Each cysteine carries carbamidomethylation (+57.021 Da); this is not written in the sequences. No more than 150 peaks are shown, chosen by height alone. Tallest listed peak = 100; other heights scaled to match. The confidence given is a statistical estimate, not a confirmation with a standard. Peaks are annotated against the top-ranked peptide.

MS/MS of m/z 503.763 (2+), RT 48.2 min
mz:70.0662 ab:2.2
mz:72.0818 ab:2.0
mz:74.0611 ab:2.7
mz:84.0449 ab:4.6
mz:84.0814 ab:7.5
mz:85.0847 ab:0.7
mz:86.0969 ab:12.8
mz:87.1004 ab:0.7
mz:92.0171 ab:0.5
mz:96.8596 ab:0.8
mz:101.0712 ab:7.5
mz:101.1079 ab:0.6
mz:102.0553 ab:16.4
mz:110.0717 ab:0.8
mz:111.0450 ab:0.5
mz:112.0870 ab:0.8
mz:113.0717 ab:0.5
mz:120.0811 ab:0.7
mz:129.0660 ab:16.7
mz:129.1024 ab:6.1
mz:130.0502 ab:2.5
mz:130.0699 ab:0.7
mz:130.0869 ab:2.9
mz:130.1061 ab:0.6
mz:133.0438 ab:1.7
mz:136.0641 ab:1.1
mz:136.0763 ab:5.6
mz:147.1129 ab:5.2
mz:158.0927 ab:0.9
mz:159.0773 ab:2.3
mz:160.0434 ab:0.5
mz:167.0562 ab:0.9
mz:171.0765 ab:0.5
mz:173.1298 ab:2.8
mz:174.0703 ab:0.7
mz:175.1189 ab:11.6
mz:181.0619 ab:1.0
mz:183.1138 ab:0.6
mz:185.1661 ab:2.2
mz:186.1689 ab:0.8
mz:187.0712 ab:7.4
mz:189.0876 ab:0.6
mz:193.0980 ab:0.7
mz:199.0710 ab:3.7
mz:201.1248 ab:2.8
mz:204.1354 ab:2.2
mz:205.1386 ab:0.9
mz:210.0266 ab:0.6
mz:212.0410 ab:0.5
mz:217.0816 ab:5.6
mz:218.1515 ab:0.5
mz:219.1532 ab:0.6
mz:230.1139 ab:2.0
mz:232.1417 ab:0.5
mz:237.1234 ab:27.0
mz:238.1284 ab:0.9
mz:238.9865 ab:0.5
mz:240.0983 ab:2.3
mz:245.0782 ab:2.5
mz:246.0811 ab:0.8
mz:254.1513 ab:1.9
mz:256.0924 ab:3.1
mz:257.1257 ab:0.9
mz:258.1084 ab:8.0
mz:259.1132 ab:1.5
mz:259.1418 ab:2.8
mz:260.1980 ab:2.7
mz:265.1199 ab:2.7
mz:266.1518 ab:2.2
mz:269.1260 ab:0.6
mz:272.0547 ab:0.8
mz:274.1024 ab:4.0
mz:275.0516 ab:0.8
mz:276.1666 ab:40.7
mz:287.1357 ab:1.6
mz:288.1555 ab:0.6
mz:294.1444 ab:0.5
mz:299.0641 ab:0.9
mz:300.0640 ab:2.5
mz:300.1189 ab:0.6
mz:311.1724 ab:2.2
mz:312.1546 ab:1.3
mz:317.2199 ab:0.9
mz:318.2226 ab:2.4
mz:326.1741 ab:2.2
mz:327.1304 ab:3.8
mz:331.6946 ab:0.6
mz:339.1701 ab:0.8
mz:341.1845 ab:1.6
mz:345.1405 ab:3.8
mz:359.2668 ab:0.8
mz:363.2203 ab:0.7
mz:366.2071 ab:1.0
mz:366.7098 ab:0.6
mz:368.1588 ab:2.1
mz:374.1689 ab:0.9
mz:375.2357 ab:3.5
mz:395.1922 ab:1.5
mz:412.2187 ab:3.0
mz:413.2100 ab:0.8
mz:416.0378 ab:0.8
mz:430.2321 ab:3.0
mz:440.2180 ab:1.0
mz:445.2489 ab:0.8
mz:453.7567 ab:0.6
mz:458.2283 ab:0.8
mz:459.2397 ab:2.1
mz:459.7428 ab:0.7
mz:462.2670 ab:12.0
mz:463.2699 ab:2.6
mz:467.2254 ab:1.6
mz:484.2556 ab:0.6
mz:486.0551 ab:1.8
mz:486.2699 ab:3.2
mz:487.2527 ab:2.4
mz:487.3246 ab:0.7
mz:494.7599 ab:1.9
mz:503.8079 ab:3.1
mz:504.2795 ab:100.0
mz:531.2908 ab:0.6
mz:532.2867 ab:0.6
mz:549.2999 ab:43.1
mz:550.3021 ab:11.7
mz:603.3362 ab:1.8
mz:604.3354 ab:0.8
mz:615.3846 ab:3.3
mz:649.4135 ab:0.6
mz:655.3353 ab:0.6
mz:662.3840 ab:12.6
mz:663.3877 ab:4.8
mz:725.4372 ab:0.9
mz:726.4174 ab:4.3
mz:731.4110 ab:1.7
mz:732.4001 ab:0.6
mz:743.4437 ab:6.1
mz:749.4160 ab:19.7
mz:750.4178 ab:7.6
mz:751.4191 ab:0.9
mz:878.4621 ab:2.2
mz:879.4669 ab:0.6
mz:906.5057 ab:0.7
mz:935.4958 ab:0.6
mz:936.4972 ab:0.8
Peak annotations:
- 175.1189: y(1)
- 276.1666: y(2)
- 375.2357: y(3)
- 462.2670: y(4)
- 549.2999: y(5)
- 662.3840: y(6)
- 331.6946: y(6)²⁺
- 749.4160: y(7)
- 878.4621: y(8)
- 129.0660: b(2)
- 258.1084: b(3)
- 345.1405: b(4)
- 458.2283: b(5)
- 158.0927: y(1)-NH3
- 259.1418: y(2)-NH3
- 531.2908: y(5)-H2O
- 266.1518: y(5)-H2O²⁺
- 731.4110: y(7)-H2O
- 366.2071: y(7)-H2O²⁺
- 459.2397: y(9)-H2O²⁺
- 240.0983: b(3)-H2O
- 327.1304: b(4)-H2O
- 440.2180: b(5)-H2O
- 101.0712: a(2)
- 230.1139: a(3)
- 430.2321: a(5)
- 494.7599: prec-H2O²⁺
- 159.0773: int. GE-CO
- 173.1298: int. SL-CO
- 183.1138: int. SL-H2O
- 187.0712: int. GE
- 189.0876: int. ES-CO
- 199.0710: int. ES-H2O
- 201.1248: int. SL
- 217.0816: int. ES
- 256.0924: int. GES-H2O
- 274.1024: int. GES
- 288.1555: int. SLS
- 72.0818: imm(V)
- 74.0611: imm(T)
- 84.0449: imm(E-H2O)
- 86.0969: imm(L/I)
- 102.0553: imm(E)
- 112.0870: imm(R-NH3)
- 87.1004: imm(L/I) 13C
- 130.0699: b(2) 13C
- 259.1132: b(3) 13C
- 366.7098: y(7)-H2O²⁺ 13C
- 459.7428: y(9)-H2O²⁺ 13C
- 463.2699: y(4) 13C
- 550.3021: y(5) 13C
- 663.3877: y(6) 13C
- 750.4178: y(7) 13C
- 751.4191: y(7) 13C2
- 879.4669: y(8) 13C
Proposed peptide: AGESLSSVTR
ID confidence: very high, 99%
Modified residues: none | Formula: C40H71N13O17 | Calculated mass: 1005.5091 Da | Matched intensity: 55% | Cleavages seen: 8 of 9 | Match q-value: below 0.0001 | Neutral mass: 1005.511 Da | Stretches of unproven order: A1-G2

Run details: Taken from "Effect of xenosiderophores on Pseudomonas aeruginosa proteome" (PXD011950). Derived from Pseudomonas aeruginosa PAO1. Sample details: strain: PAO1; material: cell lysate; medium: iron-starvation medium. The protease here was trypsin. Acquisition was done on Q Exactive.